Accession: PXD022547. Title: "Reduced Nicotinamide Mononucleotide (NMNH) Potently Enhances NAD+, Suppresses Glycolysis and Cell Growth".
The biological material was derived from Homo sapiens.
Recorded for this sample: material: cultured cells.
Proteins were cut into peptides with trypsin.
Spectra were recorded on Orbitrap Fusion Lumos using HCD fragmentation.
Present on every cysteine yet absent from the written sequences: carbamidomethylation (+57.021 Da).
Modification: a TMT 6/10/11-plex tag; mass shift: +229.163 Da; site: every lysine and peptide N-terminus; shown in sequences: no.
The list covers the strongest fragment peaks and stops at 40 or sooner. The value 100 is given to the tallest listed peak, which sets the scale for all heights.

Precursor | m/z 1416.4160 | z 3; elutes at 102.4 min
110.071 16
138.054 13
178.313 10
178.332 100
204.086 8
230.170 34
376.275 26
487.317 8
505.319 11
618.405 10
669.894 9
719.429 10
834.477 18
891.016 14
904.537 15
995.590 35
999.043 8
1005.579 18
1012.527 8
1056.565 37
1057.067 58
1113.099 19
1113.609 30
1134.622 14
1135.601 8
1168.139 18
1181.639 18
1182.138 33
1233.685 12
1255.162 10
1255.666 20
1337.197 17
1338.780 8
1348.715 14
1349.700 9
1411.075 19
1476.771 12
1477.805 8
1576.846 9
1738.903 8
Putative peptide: SASYKPVFVTEITDDLHFYVQDVETGTQLEK
Certainty: very high, 99%
Theoretical neutral mass: 4246.2294 Da; Error: -0.8 ppm; Cleavages seen: 19 of 30; Protein match: Staphylococcal nuclease domain-containing protein 1 (SND1, Q7KZF4); Location: 679-709
Peaks accounted for: 1057.067 is b15(2+) iso1; 1056.565 is b15(2+); 995.590 is b5; 230.170 is cleaved tag; 1182.138 is b17(2+) iso1; 1113.609 is b16(2+) iso1; 376.275 is y1; 1255.666 is b18(2+) iso1; 1113.099 is b16(2+); 834.477 is b11(2+); 1005.579 is y7; 1181.639 is b17(2+); 110.071 is immonium H; 904.537 is y6; 1348.715 is y10; 891.016 is b12(2+); 1134.622 is y8; 1233.685 is y9; 1476.771 is y11; 505.319 is y2; 1255.162 is b18(2+); 618.405 is y3; 719.429 is b9(2+); 669.894 is b8(2+); 1738.903 is y13; 999.043 is b14(2+); 1338.780 is b8